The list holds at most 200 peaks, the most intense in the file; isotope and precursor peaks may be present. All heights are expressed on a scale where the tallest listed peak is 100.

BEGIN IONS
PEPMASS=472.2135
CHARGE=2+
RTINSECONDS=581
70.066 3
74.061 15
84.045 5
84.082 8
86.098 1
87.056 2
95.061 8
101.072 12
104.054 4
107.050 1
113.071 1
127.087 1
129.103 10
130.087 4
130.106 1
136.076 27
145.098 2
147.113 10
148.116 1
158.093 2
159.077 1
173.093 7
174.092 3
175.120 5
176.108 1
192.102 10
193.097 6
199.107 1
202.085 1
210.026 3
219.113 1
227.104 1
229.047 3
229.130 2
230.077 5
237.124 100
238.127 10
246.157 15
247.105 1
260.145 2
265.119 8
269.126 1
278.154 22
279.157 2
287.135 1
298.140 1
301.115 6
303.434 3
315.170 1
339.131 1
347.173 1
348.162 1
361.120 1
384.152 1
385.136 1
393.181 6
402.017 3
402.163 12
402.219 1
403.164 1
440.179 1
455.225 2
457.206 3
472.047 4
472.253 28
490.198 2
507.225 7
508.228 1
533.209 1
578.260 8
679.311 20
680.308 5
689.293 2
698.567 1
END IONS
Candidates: {"TYTANDMK": "99%"}
Modifications: none | Elemental formula: C39H62N10O15S | Theoretical neutral mass: 942.4117 Da | Precursor error: +0.8 ppm | Order taken from the database: T1-Y2
Fragment matches:
- 74.061: a_1
- 84.082: Imm-K-NH3
- 87.056: Imm-N
- 104.054: Imm-M
- 129.103: y_1-H2O
- 130.087: y_1-NH3
- 130.106: y_1-H2O isotope
- 136.076: Imm-Y
- 145.098: internal TA-CO
- 147.113: y_1
- 148.116: y_1 isotope
- 173.093: internal TA
- 230.077: internal ND
- 237.124: a_2
- 238.127: a_2 isotope
- 260.145: y_2-H2O
- 265.119: b_2
- 269.126: internal TAN-H2O
- 278.154: y_2
- 279.157: y_2 isotope
- 287.135: internal TAN
- 301.115: internal AND
- 361.120: internal NDM
- 393.181: y_3
- 402.163: internal TAND
- 403.164: internal TAND isotope
- 490.198: y_4-NH3
- 507.225: y_4
- 508.228: y_4 isotope
- 578.260: y_5
- 679.311: y_6

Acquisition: The enzyme used for digestion was trypsin. Spectra were acquired by HCD fragmentation; the instrument was Q Exactive HF.